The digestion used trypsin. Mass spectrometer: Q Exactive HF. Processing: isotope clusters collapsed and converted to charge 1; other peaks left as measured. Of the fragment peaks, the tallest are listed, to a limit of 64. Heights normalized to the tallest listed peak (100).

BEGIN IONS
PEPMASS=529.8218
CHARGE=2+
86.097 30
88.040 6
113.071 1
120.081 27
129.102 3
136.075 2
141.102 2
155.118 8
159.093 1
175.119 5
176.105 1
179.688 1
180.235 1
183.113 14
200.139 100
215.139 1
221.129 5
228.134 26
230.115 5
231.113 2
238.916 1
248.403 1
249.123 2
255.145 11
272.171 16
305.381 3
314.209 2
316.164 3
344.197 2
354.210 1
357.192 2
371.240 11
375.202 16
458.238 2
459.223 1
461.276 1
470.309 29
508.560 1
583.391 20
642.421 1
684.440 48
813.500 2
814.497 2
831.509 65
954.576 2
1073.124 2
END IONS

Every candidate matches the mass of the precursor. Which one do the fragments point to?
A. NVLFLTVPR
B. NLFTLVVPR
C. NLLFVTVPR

B

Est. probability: 0.99
Assigned peaks:
86.097,immonium L/I
120.081,immonium F
175.119,y1
200.139,a2
215.139,int TL
221.129,int FT-CO
228.134,b2
231.113,int FT-H2O
249.123,int FT
255.145,y2-NH3
272.171,y2
314.209,int TLV
354.210,y3-NH3
357.192,b3-H2O
371.240,y3
375.202,b3
458.238,b4-H2O
459.223,b4-NH3
461.276,int FTLV
470.309,y4
583.391,y5
684.440,y6
813.500,y7-H2O
831.509,y7